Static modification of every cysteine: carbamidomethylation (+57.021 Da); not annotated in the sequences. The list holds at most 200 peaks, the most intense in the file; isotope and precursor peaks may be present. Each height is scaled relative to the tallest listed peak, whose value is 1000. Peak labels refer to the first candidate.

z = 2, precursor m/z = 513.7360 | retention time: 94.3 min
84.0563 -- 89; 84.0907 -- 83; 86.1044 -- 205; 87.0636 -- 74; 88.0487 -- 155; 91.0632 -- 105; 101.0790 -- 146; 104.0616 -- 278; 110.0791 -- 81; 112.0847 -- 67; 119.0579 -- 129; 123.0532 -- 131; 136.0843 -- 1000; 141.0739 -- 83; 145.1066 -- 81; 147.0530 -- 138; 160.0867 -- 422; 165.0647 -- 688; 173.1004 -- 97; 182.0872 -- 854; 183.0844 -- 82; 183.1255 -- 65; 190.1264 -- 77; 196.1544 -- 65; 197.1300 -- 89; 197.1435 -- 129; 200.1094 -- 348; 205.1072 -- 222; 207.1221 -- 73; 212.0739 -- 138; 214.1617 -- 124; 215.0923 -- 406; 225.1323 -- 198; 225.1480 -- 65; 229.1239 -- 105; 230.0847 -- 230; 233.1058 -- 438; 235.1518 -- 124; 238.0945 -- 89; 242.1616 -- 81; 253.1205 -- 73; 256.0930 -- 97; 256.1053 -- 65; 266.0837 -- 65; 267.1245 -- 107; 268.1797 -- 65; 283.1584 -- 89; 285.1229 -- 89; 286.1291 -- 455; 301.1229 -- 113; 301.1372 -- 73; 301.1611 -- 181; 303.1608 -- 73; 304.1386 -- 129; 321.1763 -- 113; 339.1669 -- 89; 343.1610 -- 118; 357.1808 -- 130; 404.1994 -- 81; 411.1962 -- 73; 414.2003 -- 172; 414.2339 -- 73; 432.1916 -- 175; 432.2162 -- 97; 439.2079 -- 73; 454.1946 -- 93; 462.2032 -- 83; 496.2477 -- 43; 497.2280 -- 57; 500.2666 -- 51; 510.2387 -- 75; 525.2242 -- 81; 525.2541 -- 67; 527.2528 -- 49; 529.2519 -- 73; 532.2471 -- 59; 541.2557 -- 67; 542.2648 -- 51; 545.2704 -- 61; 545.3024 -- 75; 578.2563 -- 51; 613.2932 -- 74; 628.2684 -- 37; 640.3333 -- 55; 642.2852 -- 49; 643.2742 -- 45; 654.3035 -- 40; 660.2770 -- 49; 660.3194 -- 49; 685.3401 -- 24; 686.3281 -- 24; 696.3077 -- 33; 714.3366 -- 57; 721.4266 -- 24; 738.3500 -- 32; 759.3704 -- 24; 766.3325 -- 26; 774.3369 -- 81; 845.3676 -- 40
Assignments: y2 = 253.1205, b3 = 304.1386, b4 = 432.1916, b5-H2O = 527.2528, b5 = 545.2704, y5-NH3 = 578.2563, b6-H2O = 642.2852, b6-NH3 = 643.2742, b7 = 774.3369, b8 = 845.3676
Best hit: MTAQLDNAY
ID confidence: 35%

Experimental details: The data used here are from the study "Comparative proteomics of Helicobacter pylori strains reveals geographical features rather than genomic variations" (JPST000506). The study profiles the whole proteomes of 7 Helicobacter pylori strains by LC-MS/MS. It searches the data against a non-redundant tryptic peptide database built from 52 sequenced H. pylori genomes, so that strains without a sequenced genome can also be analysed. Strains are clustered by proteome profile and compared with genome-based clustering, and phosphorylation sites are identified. Sample conditions: organism: Helicobacter pylori. Digestion protease: trypsin.